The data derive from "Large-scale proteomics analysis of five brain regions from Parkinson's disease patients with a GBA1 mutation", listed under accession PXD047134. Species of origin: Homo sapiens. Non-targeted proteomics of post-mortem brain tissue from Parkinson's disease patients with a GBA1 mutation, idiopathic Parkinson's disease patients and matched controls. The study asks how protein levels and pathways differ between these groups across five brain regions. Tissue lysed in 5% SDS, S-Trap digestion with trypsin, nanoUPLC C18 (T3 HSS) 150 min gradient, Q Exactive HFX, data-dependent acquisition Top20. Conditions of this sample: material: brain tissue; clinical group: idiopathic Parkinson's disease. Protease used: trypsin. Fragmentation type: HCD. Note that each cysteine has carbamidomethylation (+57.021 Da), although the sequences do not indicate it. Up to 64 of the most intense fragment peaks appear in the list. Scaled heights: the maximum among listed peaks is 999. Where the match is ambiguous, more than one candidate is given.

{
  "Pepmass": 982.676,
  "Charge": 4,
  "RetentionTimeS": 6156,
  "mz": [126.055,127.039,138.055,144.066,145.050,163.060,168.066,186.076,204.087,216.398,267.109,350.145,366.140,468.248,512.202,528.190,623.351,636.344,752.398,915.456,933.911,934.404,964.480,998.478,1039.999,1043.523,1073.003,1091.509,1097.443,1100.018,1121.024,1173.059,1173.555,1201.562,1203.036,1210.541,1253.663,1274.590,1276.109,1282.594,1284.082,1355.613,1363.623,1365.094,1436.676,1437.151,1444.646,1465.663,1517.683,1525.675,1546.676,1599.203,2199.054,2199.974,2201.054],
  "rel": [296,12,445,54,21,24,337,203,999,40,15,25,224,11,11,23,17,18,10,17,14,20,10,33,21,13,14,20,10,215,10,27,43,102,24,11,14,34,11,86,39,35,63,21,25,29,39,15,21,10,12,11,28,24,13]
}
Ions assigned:
y5 623.351
y6 +E 752.398
y7 +Y 915.456
y8 +Q 1043.523
y10 +PI 1253.663
b2 +HE 267.109
b12-18 1355.613
HexNAc fragment oxonium 138.055
HexNAc fragment oxonium 144.066
HexNAc-2H2O oxonium 168.066
HexNAc-H2O oxonium 186.076
HexNAc oxonium 204.087
HexHexNAc oxonium 366.140
HexHexNAcFuc oxonium 512.202
Hex2HexNAc oxonium 528.190
Y0^2+ 998.478
Y1^2+ 1100.018
Y1+Fuc^2+ 1173.059
Y2^2+ 1201.562
Y2+Fuc^2+ 1274.590
Y3^2+ 1282.594
Y4^2+ 1363.623
Y5^2+ 1444.646
Y1 2199.054
Y1+Fuc^2+ iso1 1173.555
Interpretation: HENTSSSPIQYEFSLTR carrying about 1931 Da of N-glycan of unsettled composition, taking the precursor as the M+1 isotope peak [0.90]
Measured neutral mass: 3926.675 Da